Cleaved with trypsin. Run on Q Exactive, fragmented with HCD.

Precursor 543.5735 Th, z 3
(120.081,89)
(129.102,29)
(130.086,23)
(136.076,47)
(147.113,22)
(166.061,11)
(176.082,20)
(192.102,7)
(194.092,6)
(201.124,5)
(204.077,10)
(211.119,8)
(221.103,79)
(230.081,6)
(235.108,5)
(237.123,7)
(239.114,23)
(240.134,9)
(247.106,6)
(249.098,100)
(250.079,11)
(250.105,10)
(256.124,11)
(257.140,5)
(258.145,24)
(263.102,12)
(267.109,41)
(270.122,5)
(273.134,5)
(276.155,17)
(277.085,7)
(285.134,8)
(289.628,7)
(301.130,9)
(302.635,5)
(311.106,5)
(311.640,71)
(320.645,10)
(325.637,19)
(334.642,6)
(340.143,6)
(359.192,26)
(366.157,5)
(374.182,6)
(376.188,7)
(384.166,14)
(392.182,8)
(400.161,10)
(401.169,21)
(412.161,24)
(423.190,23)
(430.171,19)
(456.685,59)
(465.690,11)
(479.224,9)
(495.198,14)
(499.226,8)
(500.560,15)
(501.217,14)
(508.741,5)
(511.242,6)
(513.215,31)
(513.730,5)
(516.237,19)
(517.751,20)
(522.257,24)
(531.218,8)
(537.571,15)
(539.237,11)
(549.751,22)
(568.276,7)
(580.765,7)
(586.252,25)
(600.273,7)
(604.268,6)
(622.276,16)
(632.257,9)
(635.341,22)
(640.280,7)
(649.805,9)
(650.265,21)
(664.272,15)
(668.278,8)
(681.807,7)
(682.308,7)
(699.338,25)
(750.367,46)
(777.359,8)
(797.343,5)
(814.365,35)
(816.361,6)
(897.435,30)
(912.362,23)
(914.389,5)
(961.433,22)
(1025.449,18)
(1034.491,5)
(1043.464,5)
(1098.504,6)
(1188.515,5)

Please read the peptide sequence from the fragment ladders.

For precursor m/z 543.5735 and charge 3+: neutral mass 1627.699 Da.

Here is the y series, read from the C-terminus and starting from water plus a proton (19.018):
y1 147.113: +128.095 = K
y2 276.155: +129.042 = E
y3 423.190: +147.035 = M(+15.99)
y4 586.252: +163.062 = Y
y5 699.338: +113.086 = L/I
y6 814.365: +115.027 = D
y7 961.433: +147.068 = F
Difference between MH+ and the last y ion: 667.27 = a gap that this step does not resolve

With a proton (1.007) as the starting point, the b ladder from the N-terminus reads:
b2 267.109: +266.102 = a gap that fits E + H (order open)
b3 430.171: +163.062 = Y
b4 531.218: +101.047 = T
b5 668.278: +137.060 = H
b? 1043.464: +375.186 = a gap that this step does not resolve

Combined: <266.102>YTHFDLYM[+15.9949]EK. These steps give only the mass of each gap. Any L could be I.

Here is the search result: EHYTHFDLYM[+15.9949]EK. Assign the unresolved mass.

266.102 Da is EH, whose residues add up to 266.102.
Peptide mass: 1627.698 Da (calculated).

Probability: 99%
Marked peaks: [(120.081, "imm. F"), (129.102, "y1-H2O+"), (130.086, "y1-NH3+"), (136.076, "imm. Y"), (147.113, "y1+"), (235.108, "internal FD-CO"), (239.114, "a2+"), (249.098, "b2-H2O+"), (257.140, "internal HF-CO"), (258.145, "y2-H2O+"), (263.102, "internal FD"), (267.109, "b2+"), (273.134, "internal HY-CO"), (276.155, "y2+"), (277.085, "internal M[+15.9949]E"), (285.134, "internal HF"), (301.130, "internal HY"), (311.106, "internal YM[+15.9949]"), (325.637, "b5-H2O++"), (334.642, "b5++"), (359.192, "y3-CH4SO+"), (376.188, "internal FDL"), (392.182, "internal DLY"), (400.161, "internal HFD"), (412.161, "b3-H2O+"), (423.190, "y3+"), (430.171, "b3+"), (456.685, "b7-H2O++"), (465.690, "b7++"), (500.560, "y11+++"), (513.215, "b4-H2O+"), (517.751, "y8-CH4SO++"), (522.257, "y4-CH4SO+"), (531.218, "b4+"), (537.571, "parent-H2O+++"), (539.237, "internal HYTH"), (549.751, "y8++"), (568.276, "y9-CH4SO++"), (586.252, "y4+"), (600.273, "y9++"), (635.341, "y5-CH4SO+"), (640.280, "a5+"), (649.805, "y10-CH4SO++"), (650.265, "b5-H2O+"), (668.278, "b5+"), (681.807, "y10++"), (682.308, "y5-NH3+"), (699.338, "y5+"), (750.367, "y6-CH4SO+"), (797.343, "b6-H2O+"), (814.365, "y6+"), (897.435, "y7-CH4SO+"), (912.362, "b7-H2O+"), (961.433, "y7+"), (1025.449, "b8-H2O+"), (1034.491, "y8-CH4SO+"), (1043.464, "b8+"), (1188.515, "b9-H2O+")]